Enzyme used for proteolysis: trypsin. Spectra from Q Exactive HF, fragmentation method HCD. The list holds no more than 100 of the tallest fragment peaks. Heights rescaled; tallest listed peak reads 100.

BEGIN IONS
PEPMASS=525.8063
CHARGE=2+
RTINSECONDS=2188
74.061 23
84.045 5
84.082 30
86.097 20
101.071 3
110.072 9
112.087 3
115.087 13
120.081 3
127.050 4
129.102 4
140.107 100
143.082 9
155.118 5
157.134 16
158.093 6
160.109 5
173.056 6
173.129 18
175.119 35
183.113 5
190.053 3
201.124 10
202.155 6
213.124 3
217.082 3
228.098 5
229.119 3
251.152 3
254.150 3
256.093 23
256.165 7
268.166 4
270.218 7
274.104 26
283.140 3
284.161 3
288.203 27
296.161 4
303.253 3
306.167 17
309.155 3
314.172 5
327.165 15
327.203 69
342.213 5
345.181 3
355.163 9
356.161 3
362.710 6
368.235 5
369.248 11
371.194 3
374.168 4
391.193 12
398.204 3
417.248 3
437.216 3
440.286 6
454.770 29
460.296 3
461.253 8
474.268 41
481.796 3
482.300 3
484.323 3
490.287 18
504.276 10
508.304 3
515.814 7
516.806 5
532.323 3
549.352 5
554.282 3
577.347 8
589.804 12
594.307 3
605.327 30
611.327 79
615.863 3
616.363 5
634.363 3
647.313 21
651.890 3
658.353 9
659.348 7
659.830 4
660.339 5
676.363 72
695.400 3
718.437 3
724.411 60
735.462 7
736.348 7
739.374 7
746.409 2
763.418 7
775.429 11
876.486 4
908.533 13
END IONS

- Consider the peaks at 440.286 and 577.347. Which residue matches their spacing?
  Delta = 137.061; match: histidine (H) (residue mass 137.059).

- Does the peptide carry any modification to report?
  Yes, the peptide bears propionylation on K3.

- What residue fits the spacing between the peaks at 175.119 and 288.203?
  The gap comes to 113.084. The residue that fits is leucine or isoleucine (L/I), residue mass 113.084.

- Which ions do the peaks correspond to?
  imm E-H2O 84.045
imm L/I 86.097
imm H 110.072
imm R-NH3 112.087
a2 115.087
b2 143.082
y1-NH3 158.093
y1 175.119
int(LH) 251.152
int(AK[+56.0262]) 256.165
y2 288.203
y5++ 306.167
b3 327.203
y6++ 362.710
int(AK[+56.0262]L) 369.248
y3 417.248
int(LHGE) 437.216
b4 440.286
y7++ 454.770
y4 474.268
y8++ 490.287
p-H2O++ 516.806
a5 549.352
b5 577.347
y5 611.327
b6-H2O 616.363
b6 634.363
y6 724.411
b7 763.418
y7 908.533

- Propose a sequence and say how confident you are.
  AAK[+56.0262]LHGELR
Certainty: very likely

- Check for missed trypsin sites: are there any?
  No, none.

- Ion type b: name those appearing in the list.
  b2, b3, b4, b5, b6 and b7.

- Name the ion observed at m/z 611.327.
  Assignment for m/z 611.327: y5, i.e. the last 5 residues (HGELR), charge 1+.

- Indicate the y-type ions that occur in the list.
  y1, y2, y3, y4, y5, y6, y7 and y8.